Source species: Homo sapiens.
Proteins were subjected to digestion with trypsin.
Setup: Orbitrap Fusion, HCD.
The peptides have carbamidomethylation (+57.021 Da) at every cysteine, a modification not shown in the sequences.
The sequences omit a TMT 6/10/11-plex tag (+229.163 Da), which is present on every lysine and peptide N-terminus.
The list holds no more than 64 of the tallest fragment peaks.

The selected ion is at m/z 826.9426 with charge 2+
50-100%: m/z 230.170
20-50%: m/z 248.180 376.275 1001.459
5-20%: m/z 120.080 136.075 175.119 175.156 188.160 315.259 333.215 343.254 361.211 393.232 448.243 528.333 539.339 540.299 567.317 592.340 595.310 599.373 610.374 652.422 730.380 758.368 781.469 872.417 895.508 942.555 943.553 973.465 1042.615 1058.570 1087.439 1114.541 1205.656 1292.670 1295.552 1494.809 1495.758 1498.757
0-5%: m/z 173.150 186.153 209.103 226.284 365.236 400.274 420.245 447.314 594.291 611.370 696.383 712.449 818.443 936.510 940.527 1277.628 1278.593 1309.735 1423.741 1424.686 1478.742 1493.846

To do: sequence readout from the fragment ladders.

Precursor record: m/z 826.9426 | charge 2+ | neutral mass 1651.871 Da.

y series, read from the C-terminus, starting from water plus a proton (19.018):
y1 376.275: +357.257 = K(+229.16)
y2 539.339: +163.064 = Y
y3 652.422: +113.083 = L/I
y4 781.469: +129.047 = E
y5 895.508: +114.039 = N
y6 1058.570: +163.062 = Y
y8 1292.670: +234.100 = a gap consistent with A + Y, or F + S, or H + P
Delta mass, final y ion to intact peptide (MH+): 360.21 = M with the terminal +229.16

b series from the N-terminal end, starting value H+ (1.007):
b1 361.211: +360.204 = M with the terminal +229.16
b2 448.243: +87.032 = S
b3 595.310: +147.067 = F
b4 758.368: +163.058 = Y
b5 872.417: +114.049 = N
b6 1001.459: +129.042 = E
b7 1114.541: +113.082 = L/I
MH+ minus water minus the last b ion: 520.33 = a gap consistent with K(+229.16) + Y

The peptide matched here is MSFYNELYK; its mass is calculated as 1651.869 Da. Telling L from I takes more than these masses.

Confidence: 99%
Marked peaks: 376.275 (y1); 539.339 (y2); 652.422 (y3); 781.469 (y4); 895.508 (y5); 1058.570 (y6); 1292.670 (y8); 361.211 (b1); 448.243 (b2); 595.310 (b3); 758.368 (b4); 872.417 (b5); 1001.459 (b6); 1114.541 (b7); 333.215 (a1); 420.245 (a2); 567.317 (a3); 730.380 (a4); 973.465 (a6); 120.080 (imm(F)); 136.075 (imm(Y)); 230.170 (cleaved tag)